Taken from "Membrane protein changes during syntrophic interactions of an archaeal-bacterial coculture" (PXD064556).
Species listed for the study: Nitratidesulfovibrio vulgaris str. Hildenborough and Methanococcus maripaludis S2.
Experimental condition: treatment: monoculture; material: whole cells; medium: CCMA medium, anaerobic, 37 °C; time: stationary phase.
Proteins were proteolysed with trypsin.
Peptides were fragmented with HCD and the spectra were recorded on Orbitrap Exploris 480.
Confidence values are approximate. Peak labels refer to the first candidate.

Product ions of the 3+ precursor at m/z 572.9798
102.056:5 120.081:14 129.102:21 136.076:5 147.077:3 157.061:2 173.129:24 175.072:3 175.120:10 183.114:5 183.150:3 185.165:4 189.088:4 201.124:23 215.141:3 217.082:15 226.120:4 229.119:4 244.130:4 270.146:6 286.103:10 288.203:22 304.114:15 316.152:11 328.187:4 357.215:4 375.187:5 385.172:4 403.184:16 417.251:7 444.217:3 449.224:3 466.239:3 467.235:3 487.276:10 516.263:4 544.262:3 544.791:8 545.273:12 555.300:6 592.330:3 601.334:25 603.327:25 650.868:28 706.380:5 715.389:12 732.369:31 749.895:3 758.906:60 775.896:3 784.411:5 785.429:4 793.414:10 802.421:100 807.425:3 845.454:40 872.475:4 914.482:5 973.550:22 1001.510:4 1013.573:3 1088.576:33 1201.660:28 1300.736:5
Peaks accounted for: y1 (175.120), y2 (288.203), y3 (417.251), y4 (603.327), y5 (732.369), y6 (845.454), y7 (973.550), y7^2+ (487.276), y8 (1088.576), y8^2+ (544.791), y9 (1201.660), y9^2+ (601.334), y10 (1300.736), y10^2+ (650.868), y11^2+ (715.389), y12^2+ (758.906), y13^2+ (802.421), b2 (201.124), b5 (516.263), b8 (872.475), y9-H2O^2+ (592.330), y11-H2O^2+ (706.380), y12-H2O^2+ (749.895), y13-H2O^2+ (793.414), b2-H2O (183.114), b3-H2O (270.146), a2 (173.129), internal SS-CO (147.077), internal SS-H2O (157.061), internal SS (175.072), internal SE-CO (189.088), internal SE (217.082), internal EV (229.119), internal DK (244.130), internal SSE-H2O (286.103), internal SSE (304.114), internal SEV (316.152), internal VLD (328.187), internal LDK (357.215), internal SSEV (403.184), immonium E (102.056)
Peptide call: ISSEVLDKLEWEIR - secure, 99%
Elemental formula: C77H125N19O25 | Theoretical neutral mass: 1715.9094 Da | Intensity explained: 84% | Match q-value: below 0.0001 | Protein: Flagella accessory protein E (flaE, Q6LWN8) | Protein positions: 110-123 | Species: Methanococcus maripaludis | Observed mass: 1715.918 Da | Residues the ladder does not order: none